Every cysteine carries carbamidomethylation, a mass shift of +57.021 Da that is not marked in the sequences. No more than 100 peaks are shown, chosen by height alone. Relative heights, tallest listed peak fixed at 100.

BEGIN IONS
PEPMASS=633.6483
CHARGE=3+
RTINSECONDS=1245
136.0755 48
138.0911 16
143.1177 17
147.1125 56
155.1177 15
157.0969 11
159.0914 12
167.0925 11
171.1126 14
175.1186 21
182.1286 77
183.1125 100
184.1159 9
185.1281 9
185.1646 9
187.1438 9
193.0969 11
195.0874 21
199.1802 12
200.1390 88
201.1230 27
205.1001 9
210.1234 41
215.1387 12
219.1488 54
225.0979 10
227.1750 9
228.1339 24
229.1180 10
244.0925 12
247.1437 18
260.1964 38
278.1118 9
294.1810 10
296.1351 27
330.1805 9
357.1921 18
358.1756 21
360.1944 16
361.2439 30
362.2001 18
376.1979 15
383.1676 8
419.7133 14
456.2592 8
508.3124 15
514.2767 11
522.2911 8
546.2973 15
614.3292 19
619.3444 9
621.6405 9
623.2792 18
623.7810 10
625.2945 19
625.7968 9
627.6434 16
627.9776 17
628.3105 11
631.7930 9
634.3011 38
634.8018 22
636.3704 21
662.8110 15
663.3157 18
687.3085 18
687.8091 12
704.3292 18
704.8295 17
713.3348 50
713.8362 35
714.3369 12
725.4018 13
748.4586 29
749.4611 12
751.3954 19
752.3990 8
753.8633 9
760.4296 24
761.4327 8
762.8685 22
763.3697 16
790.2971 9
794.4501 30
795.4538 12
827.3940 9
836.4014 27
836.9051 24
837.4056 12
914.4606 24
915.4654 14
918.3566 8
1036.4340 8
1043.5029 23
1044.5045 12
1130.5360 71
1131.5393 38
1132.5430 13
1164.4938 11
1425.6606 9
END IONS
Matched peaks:
147.1125,y1+
260.1964,y2+
361.2439,y3+
508.3124,y4+
636.3704,y5+
751.3954,y6+
376.1979,y6++
914.4606,y7+
1043.5029,y8+
1130.5360,y9+
662.8110,y11++
1425.6606,y12+
713.3348,y12++
762.8685,y13++
836.4014,y14++
228.1339,b2+
619.3444,y5-NH3+
625.2945,y10-H2O++
704.3292,y12-H2O++
753.8633,y13-H2O++
827.3940,y14-H2O++
210.1234,b2-H2O+
357.1921,b3-H2O+
358.1756,b3-NH3+
456.2592,b4-H2O+
614.3292,b6-H2O+
419.7133,b8-H2O++
623.2792,b11-H2O++
687.3085,b12-H2O++
200.1390,a2+
627.6434,prec-H2O+++
167.0925,int(GH-CO)
183.1125,int(VT-H2O)
187.1438,int(TL-CO)
195.0874,int(GH)
201.1230,int(VT)
215.1387,int(TL)
219.1488,int(VF-CO)
225.0979,int(HS)
244.0925,int(DQ)
247.1437,int(VF)
296.1351,int(TGH)
383.1676,int(TGHS)
136.0755,imm. Y
184.1159,int(VT-H2O) isotope
623.7810,b11-H2O++ isotope
625.7968,y10-H2O++ isotope
627.9776,prec-H2O+++ isotope
628.3105,prec-H2O+++ 2nd isotope
663.3157,y11++ isotope
687.8091,b12-H2O++ isotope
704.8295,y12-H2O++ isotope
713.8362,y12++ isotope
714.3369,y12++ 2nd isotope
752.3990,y6+ isotope
763.3697,y13++ isotope
836.9051,y14++ isotope
837.4056,y14++ 2nd isotope
915.4654,y7+ isotope
1044.5045,y8+ isotope
1131.5393,y9+ isotope
1132.5430,y9+ 2nd isotope
Top candidate: QVFVTGHSEYDQFTLK - high
Modifications: none | Theoretical neutral mass: 1897.9210 Da | Precursor mass error: +1.1 ppm | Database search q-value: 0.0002 | Protein: Homoserine O-acetyltransferase (metAA, A3DGI7) | Taxon: Acetivibrio thermocellus | Residues the ladder does not order: Q1-V2, G6-H7

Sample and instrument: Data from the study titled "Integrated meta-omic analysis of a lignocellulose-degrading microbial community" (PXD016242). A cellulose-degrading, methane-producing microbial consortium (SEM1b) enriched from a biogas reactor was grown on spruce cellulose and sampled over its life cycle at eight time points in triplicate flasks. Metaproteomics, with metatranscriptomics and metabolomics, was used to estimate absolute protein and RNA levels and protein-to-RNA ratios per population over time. Recorded for this sample: organism: SEM1b microbial consortium (Ruminiclostridium thermocellum, Coprothermobacter proteolyticus, Methanothermobacter thermautotrophicus and others); material: cells from culture; medium: spruce cellulose medium; time: 18 h. Cleaved with trypsin. The spectra come from Q Exactive, and fragmentation was by HCD.